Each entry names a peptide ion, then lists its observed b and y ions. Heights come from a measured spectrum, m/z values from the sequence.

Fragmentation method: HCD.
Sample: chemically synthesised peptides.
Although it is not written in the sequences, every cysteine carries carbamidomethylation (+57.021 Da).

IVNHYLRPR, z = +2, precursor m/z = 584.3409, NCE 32
[175.119,65] [y1]
[213.160,27] [b2]
[272.172,58] [y2]
[327.203,10] [b3]
[421.243,55] [y6^2]
[428.273,12] [y3]
[448.759,8] [b7^2]
[464.262,16] [b4]
[478.265,100] [y7^2]
[527.799,72] [y8^2]
[541.357,29] [y4]
[627.325,22] [b5]
[704.420,40] [y5]
[841.479,20] [y6]
[896.510,34] [b7]
[955.522,28] [y7]

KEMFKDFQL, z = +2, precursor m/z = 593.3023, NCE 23
[132.102,7] [y1]
[258.145,15] [b2]
[260.160,20] [y2]
[389.185,25] [b3]
[390.191,4] [b6^2]
[407.229,12] [y3]
[463.726,6] [b7^2]
[522.256,6] [y4]
[527.755,100] [b8^2]
[536.254,32] [b4]
[650.351,18] [y5]
[664.349,23] [b5]
[779.376,21] [b6]
[797.419,28] [y6]
[926.444,33] [b7]
[928.460,77] [y7]
[1054.503,7] [b8]
[1057.502,93] [y8]

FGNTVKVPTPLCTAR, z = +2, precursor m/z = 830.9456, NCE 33
[175.119,21] [y1]
[319.140,8] [b3]
[420.188,8] [b4]
[519.256,8] [b5]
[647.351,5] [b6]
[717.371,6] [y6]
[746.420,13] [b7]
[843.472,3] [b8]
[915.472,100] [y8]
[1014.540,29] [y9]
[1142.635,31] [y10]
[1241.703,8] [y11]

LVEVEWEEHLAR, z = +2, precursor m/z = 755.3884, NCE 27
[175.119,19] [y1]
[213.160,82] [b2]
[246.156,21] [y2]
[342.202,92] [b3]
[359.240,18] [y3]
[441.271,22] [b4]
[470.735,10] [y7^2]
[496.299,28] [y4]
[535.257,13] [y8^2]
[570.313,16] [b5]
[584.791,32] [y9^2]
[625.342,35] [y5]
[649.312,82] [y10^2]
[698.846,30] [y11^2]
[754.384,58] [y6]
[756.393,6] [b6]
[885.435,4] [b7]
[940.464,99] [y7]
[1014.478,2] [b8]
[1069.506,100] [y8]
[1151.537,7] [b9]
[1168.575,50] [y9]
[1264.621,6] [b10]
[1297.617,69] [y10]
[1335.658,5] [b11]
[1396.686,2] [y11]